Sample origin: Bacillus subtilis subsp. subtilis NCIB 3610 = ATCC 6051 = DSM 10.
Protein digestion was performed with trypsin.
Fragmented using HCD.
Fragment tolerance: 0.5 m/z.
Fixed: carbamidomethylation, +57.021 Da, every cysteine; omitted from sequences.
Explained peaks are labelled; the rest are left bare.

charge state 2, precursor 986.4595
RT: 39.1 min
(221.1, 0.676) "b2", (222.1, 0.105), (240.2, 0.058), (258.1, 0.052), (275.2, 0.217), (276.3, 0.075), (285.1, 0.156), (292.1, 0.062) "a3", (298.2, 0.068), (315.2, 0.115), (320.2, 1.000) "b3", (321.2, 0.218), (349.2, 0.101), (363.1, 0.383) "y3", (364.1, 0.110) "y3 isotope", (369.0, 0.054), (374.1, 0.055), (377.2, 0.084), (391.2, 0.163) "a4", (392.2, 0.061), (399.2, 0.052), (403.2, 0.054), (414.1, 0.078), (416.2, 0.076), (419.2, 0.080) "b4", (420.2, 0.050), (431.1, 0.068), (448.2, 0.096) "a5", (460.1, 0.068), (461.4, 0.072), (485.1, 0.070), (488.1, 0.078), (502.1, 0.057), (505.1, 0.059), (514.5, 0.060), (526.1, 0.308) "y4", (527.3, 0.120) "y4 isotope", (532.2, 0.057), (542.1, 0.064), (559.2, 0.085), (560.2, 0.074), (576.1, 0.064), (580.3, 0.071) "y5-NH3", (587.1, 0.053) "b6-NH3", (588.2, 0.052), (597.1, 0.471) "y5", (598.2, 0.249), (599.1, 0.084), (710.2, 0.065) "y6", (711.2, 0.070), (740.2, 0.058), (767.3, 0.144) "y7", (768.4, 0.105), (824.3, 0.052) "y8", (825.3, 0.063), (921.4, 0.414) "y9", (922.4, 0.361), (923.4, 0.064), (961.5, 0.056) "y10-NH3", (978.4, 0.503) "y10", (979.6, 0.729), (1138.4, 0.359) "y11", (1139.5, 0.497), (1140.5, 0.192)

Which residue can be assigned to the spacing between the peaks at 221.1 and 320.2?
The difference is 99.1, which corresponds to valine (V), residue mass 99.1.

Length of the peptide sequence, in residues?
19 amino acid residues.

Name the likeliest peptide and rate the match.
YGVVGQETCGPGGIAYGMR - confident, 99%

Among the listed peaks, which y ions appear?
y3, y4, y5, y6, y7, y8, y9, y10 and y11.

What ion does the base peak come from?
Ion: b3. m/z: 320.2. Corresponds to the first 3 residues (YGV), charge 1+.

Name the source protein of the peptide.
Maltose-6'-phosphate glucosidase (glvA, P54716), residues 105 to 123.